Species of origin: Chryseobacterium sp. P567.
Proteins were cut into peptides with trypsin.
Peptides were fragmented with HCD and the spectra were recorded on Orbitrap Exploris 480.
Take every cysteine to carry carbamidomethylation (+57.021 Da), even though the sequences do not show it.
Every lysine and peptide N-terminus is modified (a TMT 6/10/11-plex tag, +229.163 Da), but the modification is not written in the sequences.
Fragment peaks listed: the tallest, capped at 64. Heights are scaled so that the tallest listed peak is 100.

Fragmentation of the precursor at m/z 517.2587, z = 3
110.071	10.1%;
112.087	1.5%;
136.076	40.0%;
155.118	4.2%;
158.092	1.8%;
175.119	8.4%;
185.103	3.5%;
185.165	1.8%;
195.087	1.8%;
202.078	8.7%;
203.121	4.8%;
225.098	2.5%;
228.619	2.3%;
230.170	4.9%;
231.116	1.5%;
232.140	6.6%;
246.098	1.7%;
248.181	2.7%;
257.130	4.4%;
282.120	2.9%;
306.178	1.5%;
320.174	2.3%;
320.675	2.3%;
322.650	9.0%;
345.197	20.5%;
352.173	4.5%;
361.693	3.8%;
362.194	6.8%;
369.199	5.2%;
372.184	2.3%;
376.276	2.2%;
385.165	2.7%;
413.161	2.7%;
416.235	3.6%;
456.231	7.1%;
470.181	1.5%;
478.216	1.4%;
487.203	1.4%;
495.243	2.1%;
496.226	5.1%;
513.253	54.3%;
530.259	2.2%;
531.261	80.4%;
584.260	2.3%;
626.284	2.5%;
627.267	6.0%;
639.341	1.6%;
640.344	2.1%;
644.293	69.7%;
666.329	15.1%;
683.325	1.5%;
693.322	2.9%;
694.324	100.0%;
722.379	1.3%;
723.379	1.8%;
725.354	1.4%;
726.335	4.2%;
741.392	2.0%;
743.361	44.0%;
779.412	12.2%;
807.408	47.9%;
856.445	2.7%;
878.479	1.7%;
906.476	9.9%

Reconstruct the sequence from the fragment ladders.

Converting the precursor at m/z 517.2587 (3+) to neutral mass gives 1548.754 Da.

y ions in order from the C-terminus, measured from water plus a proton (19.018):
y1 175.119: +156.101 = R
y2 232.140: +57.021 = G
y3 369.199: +137.059 = H
y4 456.231: +87.032 = S
y5 513.253: +57.022 = G
y6 644.293: +131.040 = M
y7 743.361: +99.068 = V
y8 856.445: +113.084 = L/I
From the end of the y ladder to the whole peptide (MH+): 693.32 = a gap, not read here

b series from the N-terminal end, starting value H+ (1.007):
b1 345.197: +344.190 = possibly D, after taking off the terminal +229.16
b2 416.235: +71.038 = A
b3 531.261: +115.026 = D
b4 694.324: +163.063 = Y
b5 807.408: +113.084 = L/I
b6 906.476: +99.068 = V

Result: <gap 344.190>ADYLVMGSHGR, incomplete where a mass is shown. Leu and Ile weigh the same, so both are written L.

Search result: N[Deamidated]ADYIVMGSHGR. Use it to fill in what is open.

[TMT6plex]-N[Deamidated] weighs 344.190, for the gap of 344.190.
Calculated mass 1548.756 Da; observed 1548.754 Da.

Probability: 99%
What each peak is: y1 175.119; y2 232.140; y3 369.199; y3++ 185.103; y4 456.231; y4++ 228.619; y5 513.253; y5++ 257.130; y6 644.293; y6++ 322.650; y7 743.361; y7++ 372.184; y8 856.445; b1 345.197; b2 416.235; b3 531.261; b4 694.324; b5 807.408; b6 906.476; y1-NH3 158.092; y3-NH3 352.173; y5-H2O 495.243; y5-NH3 496.226; y6-H2O 626.284; y6-NH3 627.267; y7-H2O 725.354; y7-NH3 726.335; a4 666.329; a5 779.412; a6 878.479; HG internal 195.087; VM-CO internal 203.121; SH internal 225.098; VM internal 231.116; GSH internal 282.120; MGSH internal 413.161; imm H 110.071; imm R-NH3 112.087; imm Y 136.076; cleaved tag 230.170